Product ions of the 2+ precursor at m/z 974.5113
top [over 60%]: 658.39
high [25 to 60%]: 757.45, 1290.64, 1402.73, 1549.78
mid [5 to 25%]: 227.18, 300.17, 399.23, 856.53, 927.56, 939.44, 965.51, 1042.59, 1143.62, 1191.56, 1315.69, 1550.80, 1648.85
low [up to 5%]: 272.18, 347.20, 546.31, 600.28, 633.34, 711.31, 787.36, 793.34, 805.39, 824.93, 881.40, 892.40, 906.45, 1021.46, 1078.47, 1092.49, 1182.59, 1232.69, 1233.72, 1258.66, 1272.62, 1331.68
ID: IWVFSGDTDAVVPLTATR
Conf.: 99%
PTMs: none
Elemental formula: C89H138N22O27
Monoisotopic mass: 1947.0102 Da
Peak labels: {"y6+": 658.39, "b12+": 1290.64, "y15+": 1549.78, "y14+": 1402.73, "y7+": 757.45, "y13+": 1315.69, "b2+": 300.17, "b11+": 1191.56, "y9+": 927.56, "y11+": 1143.62, "b3+": 399.23, "y16+": 1648.85, "y8+": 856.53, "y10+": 1042.59, "parent-H2O++": 965.51, "b9+": 1021.46, "b10+": 1092.49, "b12-H2O+": 1272.62, "b7+": 805.39, "y12+": 1258.66, "b4+": 546.31, "b8+": 906.45, "a2+": 272.18, "b5+": 633.34, "y16++": 824.93, "y3+": 347.20}

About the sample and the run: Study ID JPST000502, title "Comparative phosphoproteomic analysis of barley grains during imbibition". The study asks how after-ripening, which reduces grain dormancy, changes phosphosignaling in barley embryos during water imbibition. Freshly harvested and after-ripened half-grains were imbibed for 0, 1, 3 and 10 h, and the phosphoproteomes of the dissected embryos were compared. Experimental condition: organism: Hordeum vulgare; strain: Golden Promise; material: embryo; extract: phosphopeptide enrichment (HAMMOC, titania). Proteins were cut into peptides with trypsin. Mass spectrometer: TripleTOF 5600.